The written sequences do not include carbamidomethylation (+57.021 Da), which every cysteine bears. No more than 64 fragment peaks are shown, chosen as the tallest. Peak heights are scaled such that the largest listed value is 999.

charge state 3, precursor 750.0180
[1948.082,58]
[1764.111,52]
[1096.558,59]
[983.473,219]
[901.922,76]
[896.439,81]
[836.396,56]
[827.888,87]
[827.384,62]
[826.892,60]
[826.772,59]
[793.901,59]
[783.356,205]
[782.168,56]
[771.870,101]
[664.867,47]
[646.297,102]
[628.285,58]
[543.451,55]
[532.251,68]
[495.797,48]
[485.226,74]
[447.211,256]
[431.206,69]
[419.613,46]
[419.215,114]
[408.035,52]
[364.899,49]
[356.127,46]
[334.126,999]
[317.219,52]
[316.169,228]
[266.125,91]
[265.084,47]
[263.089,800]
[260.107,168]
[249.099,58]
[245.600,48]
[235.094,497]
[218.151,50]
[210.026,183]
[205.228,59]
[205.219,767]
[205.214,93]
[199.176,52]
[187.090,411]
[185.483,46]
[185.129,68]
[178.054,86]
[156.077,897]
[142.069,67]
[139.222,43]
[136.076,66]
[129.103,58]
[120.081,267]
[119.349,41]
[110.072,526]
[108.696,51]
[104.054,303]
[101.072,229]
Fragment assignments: 156.077 -> y_1 +H, 431.206 -> y_3 +FQ, 532.251 -> y_4 +T, 646.297 -> y_5 +N, 783.356 -> y_6 +H, 896.439 -> y_7 +L, 983.473 -> y_8 +S, 1096.558 -> y_9 +L, 771.870 -> y_15++, 263.089 -> b_2 +MM, 334.126 -> b_3 +A, 447.211 -> b_4 +L, 266.125 -> y_2-H2O, 628.285 -> y_5-H2O, 826.892 -> y_16-H2O++, 827.384 -> y_16-NH3++, 235.094 -> a_2, 419.215 -> a_4, 185.129 -> internal-AL, 260.107 -> internal-MQ, 316.169 -> internal-MAL, 101.072 -> imm Q, 104.054 -> imm M, 110.072 -> imm H, 120.081 -> imm F, 827.888 -> y_16-NH3++ M+1
Suggested sequence: MMALMQGGSTGSLSLHNTFQH, 0.99
Modifications: none
Mass error: +3.9 ppm
Intensity explained: 68%
Protein: Chromodomain-helicase-DNA-binding protein 8 (CHD8, Q9HCK8)
Residues: 2429-2449
Protein's organism: Homo sapiens
Order not shown by the fragments: M5-Q6, G7-S12, F19-Q20

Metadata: This one is from Homo sapiens. Recorded for this sample: strain: U2OS; material: cells; method: Q Exactive HF; fraction: F3. Acquired with HCD fragmentation.